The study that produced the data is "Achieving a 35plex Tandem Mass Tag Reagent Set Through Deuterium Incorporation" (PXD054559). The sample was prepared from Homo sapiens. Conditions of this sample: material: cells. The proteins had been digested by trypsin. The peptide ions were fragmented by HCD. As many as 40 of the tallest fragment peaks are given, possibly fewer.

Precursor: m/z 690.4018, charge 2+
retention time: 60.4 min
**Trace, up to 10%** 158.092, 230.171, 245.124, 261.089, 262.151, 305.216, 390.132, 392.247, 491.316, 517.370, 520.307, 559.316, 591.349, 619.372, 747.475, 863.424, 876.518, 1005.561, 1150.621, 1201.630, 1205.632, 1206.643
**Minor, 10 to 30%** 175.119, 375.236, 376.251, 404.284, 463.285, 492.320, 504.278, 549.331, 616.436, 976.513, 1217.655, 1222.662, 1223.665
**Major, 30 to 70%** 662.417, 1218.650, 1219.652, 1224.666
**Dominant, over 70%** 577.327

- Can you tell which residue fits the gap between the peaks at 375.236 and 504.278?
  Here the gap is 129.042, a match for glutamate (E) with its residue mass of 129.043.

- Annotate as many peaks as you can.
  y1-NH3 (158.092) | y1 (175.119) | y2-NH3 (245.124) | y2 (262.151) | tag ion (305.216) | y3 (375.236) | int(MEE) (390.132) | b1 (404.284) | y4 (504.278) | b2 (517.370) | b3 (616.436) | b4 (747.475) | y7 (863.424) | b5 (876.518) | y8 (976.513) | b6 (1005.561)

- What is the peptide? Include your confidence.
  [+304.2071]-VLVMEEISR (near certain, 99%)

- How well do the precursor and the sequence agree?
  The calculated m/z is 690.3980, so the error is +5.5 ppm.

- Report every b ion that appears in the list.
  b1, b2, b3, b4, b5 and b6.